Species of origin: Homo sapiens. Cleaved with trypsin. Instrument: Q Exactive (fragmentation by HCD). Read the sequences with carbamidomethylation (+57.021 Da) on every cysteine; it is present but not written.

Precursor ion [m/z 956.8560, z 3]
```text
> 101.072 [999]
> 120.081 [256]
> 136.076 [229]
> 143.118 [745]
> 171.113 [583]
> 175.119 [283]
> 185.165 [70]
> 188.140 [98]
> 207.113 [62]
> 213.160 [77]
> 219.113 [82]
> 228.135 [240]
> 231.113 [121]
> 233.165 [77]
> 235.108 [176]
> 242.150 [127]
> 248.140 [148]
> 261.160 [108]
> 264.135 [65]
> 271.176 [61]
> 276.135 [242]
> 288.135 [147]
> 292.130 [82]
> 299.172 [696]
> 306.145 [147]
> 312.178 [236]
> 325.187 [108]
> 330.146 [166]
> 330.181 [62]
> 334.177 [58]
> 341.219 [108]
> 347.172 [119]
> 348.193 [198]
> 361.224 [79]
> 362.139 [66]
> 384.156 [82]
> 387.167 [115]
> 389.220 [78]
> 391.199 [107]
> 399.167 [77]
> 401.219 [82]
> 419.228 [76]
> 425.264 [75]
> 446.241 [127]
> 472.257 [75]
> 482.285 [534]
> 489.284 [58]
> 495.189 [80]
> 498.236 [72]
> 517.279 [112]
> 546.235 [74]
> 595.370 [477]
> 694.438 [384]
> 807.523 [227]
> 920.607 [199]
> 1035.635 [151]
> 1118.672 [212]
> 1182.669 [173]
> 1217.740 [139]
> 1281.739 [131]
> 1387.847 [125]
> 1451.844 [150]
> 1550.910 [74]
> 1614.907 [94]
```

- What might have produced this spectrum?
  #1 GLQFASFIVQYYGLVM[Oxidation]DLLVLGLHR [0.99]

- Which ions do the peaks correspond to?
  101.072 Imm-Q, 120.081 Imm-F, 136.076 Imm-Y, 143.118 a2, 171.113 b2, 175.119 y1, 185.165 int IV-CO, 207.113 int SF-CO, 213.160 int IV, 219.113 int FA, 228.135 int VQ, 233.165 int FI-CO, 235.108 int SF, 242.150 int LQ, 248.140 int QF-CO, 261.160 int FI, 264.135 int QY-CO, 271.176 a3, 276.135 int QF, 288.135 int FAS-H2O, 292.130 int QY, 299.172 b3, 306.145 int FAS, 312.178 y2, 330.181 int SFI-H2O, 334.177 int YGL, 341.219 int IVQ, 347.172 int QFA, 348.193 int SFI, 362.139 int VM[Oxidation]D, 384.156 int YYG, 389.220 int LQF, 391.199 int VQY, 419.228 int ASFI, 425.264 y3, 446.241 b4, 482.285 y4, 489.284 a5, 517.279 b5, 595.370 y5, 694.438 y6, 807.523 y7, 920.607 y8, 1035.635 y9, 1118.672 y10-CH4SO, 1182.669 y10, 1217.740 y11-CH4SO, 1281.739 y11, 1387.847 y13-CH4SO, 1451.844 y13, 1550.910 y14-CH4SO, 1614.907 y14

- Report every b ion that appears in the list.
  b2, b3, b4 and b5.

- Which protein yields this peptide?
  Pre-mRNA-processing-splicing factor 8 (PRPF8, Q6P2Q9), residues 1033 to 1057.